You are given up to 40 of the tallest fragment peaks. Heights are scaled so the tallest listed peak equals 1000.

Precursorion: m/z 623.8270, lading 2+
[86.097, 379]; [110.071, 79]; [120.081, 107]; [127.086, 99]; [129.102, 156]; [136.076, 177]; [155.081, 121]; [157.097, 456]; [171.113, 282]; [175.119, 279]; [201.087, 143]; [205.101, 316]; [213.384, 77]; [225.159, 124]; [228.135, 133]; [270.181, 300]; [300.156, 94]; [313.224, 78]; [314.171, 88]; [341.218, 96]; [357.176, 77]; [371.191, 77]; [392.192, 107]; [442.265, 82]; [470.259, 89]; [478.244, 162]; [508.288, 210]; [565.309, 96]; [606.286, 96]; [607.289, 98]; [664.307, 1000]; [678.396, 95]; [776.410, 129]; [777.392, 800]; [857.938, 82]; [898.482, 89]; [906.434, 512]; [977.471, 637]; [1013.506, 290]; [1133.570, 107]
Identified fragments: 175.119 y1, 478.244 y4, 607.289 y5, 664.307 y6, 777.392 y7, 906.434 y8, 977.471 y9, 1133.570 y11, 171.113 b2, 270.181 b3, 341.218 b4, 470.259 b5, 313.224 a4, 442.265 a5, 129.102 int(GV-CO), 157.097 int(GV), 201.087 int(AE), 228.135 int(GVA), 300.156 int(VAE), 314.171 int(AEL), 357.176 int(GVAE), 371.191 int(AELG), 86.097 immonium L/I
Matches:
- LGVAELGETAMR | secure, 99%
Modifications: none; Molecular formula: C52H91N15O18S; Precursor error: +0.6 ppm; Explained intensity: 73%; Bond coverage: 9 of 11; Measured neutral mass: 1245.639 Da; Order not shown by the fragments: T9-M11

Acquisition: Taxon: Maribacter sp. MAR_2009_72. Experimental condition: strain: MAR_2009_72 (DSM 29384); material: cells; medium: HaHa_100V with 0.3 g/L casamino acids; treatment: galactose; dose: 2 g/L; time: harvest at OD600 0.25. Digestion was done with trypsin. Spectra were acquired by HCD fragmentation; the instrument was Q Exactive HF.